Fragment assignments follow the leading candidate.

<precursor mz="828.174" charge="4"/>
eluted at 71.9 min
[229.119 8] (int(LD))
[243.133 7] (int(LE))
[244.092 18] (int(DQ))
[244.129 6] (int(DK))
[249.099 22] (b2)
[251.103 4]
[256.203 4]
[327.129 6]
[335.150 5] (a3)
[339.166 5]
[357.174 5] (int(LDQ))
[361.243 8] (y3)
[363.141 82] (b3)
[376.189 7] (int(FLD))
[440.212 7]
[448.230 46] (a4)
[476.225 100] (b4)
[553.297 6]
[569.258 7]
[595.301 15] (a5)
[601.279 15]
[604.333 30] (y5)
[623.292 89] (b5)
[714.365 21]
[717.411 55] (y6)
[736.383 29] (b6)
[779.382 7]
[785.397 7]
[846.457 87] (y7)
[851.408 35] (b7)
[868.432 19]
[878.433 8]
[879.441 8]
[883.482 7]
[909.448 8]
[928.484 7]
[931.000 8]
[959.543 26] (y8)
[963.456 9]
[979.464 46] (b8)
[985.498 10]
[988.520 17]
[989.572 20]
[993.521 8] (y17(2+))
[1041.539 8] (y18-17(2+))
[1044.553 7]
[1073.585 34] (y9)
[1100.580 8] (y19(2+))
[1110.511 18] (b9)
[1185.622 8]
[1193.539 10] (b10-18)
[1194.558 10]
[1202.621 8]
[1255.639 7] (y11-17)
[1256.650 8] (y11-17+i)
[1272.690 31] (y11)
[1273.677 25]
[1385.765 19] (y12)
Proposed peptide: [-17.0265]-QHNIFLDQMTIDEDKLIAQNLELNETIK 99%
Modified residues: cyclisation to pyroglutamate on the N-terminus
Share of listed intensity explained: 77%
Cleavages seen: 17 of 27
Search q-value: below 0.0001
From protein: Kinesin-like protein KIF11 (KIF11, P52732)
Residues: 876-903
Measured neutral mass: 3308.667 Da
Residues whose order the peaks leave open: Q1-H2, T10-I11, D12-L16, A18-Q19, N24-E25, T26-K28

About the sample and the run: Biological source: Homo sapiens. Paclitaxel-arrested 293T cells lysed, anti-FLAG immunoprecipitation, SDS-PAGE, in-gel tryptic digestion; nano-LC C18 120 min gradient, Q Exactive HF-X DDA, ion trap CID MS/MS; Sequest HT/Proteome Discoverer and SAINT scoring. The sample: strain: HEK293T; material: cells; treatment: paclitaxel (mitotic arrest); time: mitosis; medium: DMEM with 10% fetal bovine serum; extract: anti-FLAG immunoprecipitation, in-gel digest. For digestion, trypsin was used. Method used for fragmentation: HCD.